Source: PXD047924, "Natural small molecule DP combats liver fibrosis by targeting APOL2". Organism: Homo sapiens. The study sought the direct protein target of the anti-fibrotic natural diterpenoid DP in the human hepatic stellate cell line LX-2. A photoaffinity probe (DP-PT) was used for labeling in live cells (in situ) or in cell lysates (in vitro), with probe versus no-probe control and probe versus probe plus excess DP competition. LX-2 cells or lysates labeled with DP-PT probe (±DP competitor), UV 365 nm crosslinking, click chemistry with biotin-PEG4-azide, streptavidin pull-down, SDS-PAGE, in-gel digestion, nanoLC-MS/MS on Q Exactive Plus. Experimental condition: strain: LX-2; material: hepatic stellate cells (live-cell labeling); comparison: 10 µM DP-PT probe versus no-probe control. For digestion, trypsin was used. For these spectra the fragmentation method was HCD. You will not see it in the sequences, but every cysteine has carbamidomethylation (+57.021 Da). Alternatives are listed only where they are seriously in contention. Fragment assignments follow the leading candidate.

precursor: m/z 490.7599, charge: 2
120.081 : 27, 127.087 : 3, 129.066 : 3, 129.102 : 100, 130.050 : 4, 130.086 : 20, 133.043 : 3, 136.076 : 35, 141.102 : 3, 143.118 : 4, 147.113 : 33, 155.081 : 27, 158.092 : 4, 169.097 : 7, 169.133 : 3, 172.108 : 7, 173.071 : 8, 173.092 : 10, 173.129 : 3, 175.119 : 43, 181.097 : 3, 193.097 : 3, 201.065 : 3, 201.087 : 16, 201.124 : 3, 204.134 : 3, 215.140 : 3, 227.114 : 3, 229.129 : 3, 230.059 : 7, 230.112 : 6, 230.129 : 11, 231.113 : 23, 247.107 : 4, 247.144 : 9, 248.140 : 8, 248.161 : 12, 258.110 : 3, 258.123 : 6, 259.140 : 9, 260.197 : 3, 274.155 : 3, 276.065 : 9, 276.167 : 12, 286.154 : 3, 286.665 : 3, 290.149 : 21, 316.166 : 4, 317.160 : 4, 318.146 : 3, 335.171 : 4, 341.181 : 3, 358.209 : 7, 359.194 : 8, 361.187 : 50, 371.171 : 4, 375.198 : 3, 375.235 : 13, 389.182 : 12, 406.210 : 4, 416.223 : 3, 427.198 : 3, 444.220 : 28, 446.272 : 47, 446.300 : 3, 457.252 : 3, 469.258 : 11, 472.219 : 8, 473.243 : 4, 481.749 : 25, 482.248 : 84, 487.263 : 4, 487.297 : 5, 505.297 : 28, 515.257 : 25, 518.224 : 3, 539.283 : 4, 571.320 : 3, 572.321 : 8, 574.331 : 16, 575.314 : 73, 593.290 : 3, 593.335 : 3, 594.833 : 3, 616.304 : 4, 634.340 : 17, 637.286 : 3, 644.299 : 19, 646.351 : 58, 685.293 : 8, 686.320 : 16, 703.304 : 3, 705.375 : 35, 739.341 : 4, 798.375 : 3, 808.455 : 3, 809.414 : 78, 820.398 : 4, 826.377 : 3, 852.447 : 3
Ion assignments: y1 175.119, y2 276.167, y3 375.235, y4 446.272, y5 575.314, y6 646.351, y7 809.414, b1 172.108, b2 335.171, b3 406.210, y1-NH3 158.092, y2-NH3 259.140, y3-NH3 358.209, b2-H2O 317.160, b2-NH3 318.146, b3-NH3 389.182, b4-NH3 518.224, precursor-NH3++ 482.248, Y immonium 136.076
Suggested sequence: [Carbamyl]-KYAEAVTR (prob. 90%)
Modifications: carbamylation on the N-terminus; Formula: C42H69N13O14; Mass error: -3.5 ppm; Share of listed intensity explained: 38%; Cleavages seen: 7 of 7; Protein's organism: Homo sapiens; Precursor neutral mass: 979.505 Da; Order not shown by the fragments: none